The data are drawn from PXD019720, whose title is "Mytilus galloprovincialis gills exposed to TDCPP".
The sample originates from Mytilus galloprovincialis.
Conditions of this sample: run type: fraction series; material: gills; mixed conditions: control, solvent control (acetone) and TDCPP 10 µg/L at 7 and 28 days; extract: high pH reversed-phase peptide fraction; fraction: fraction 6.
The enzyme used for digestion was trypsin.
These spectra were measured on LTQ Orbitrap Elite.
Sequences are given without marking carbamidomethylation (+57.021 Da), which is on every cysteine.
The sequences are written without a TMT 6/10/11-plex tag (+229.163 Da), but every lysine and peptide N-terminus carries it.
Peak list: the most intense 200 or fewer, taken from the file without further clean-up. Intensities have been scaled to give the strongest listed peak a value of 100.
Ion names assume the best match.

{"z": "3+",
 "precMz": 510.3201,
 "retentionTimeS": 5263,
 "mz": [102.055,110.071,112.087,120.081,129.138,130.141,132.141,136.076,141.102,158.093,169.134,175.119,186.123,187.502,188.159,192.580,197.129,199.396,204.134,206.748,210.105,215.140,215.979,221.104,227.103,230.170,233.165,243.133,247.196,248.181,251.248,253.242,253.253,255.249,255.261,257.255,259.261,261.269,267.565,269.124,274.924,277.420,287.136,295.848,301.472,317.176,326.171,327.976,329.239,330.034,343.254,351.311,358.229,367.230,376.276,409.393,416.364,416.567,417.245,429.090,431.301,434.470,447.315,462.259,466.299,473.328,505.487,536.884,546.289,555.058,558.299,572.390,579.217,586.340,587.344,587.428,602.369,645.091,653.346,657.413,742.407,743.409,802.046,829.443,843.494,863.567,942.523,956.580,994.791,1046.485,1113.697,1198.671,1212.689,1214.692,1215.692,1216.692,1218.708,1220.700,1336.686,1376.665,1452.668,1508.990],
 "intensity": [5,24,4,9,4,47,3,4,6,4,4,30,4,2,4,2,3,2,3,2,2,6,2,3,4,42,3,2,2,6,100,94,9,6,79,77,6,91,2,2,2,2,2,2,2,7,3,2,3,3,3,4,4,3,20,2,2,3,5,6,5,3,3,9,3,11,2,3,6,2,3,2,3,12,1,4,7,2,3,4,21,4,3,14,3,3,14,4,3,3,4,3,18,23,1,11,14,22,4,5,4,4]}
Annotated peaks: E immonium at 102.055; R-NH3 immonium at 112.087; tag reporter at 129.138; tag reporter at 130.141; y1-NH3 at 158.093; y1 at 175.119; whole tag at 230.170; y2-NH3 at 287.136; y3 at 417.245; y4 at 546.289; b1 at 587.428; y6 at 742.407; y6 isotope at 743.409; y7 at 829.443; y8 at 942.523
Top candidate: KISPVELER
Estimated probability: 90%
PTMs: only the fixed ones; Elemental formula: C63[13C]8H123N15[15N]2O19; Calculated mass: 1527.9390 Da; Precursor mass error: -0.4 ppm; Cleavages seen: 6 of 8; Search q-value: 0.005; Protein's organism: Mytilus galloprovincialis; Precursor neutral mass: 1527.938 Da; Residues the ladder does not order: P4-V5, L7-E8